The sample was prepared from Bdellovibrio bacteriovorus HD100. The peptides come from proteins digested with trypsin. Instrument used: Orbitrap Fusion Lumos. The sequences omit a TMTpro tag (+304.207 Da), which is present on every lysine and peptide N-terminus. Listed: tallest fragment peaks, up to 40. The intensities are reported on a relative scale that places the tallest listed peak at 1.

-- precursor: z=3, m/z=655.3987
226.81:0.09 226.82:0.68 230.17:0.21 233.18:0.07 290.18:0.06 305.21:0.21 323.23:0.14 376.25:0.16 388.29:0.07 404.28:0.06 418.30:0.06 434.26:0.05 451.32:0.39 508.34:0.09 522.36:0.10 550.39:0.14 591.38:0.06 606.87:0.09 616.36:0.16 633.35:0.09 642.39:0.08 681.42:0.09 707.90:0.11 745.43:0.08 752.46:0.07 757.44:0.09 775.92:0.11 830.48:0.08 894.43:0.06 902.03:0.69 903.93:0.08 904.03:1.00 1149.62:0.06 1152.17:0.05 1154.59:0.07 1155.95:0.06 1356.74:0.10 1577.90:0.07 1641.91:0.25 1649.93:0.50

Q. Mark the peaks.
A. 451.32 y1 | 550.39 y2 | 681.42 y3 | 752.46 y4 | 376.25 b1 | 633.35 b4 | 606.87 b6++ | 642.39 b7++ | 707.90 b8++ | 757.44 b9++ | 305.21 tag ion

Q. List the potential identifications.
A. AGAEFKAMVK
Reliability: almost certain, 99%

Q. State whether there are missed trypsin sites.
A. It contains 1, located after K6.

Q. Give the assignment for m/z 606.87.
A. The peak at m/z 606.87 is the ion b6++, which here means the first 6 residues (AGAEFK), charge 2+.

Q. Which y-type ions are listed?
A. y1, y2, y3 and y4.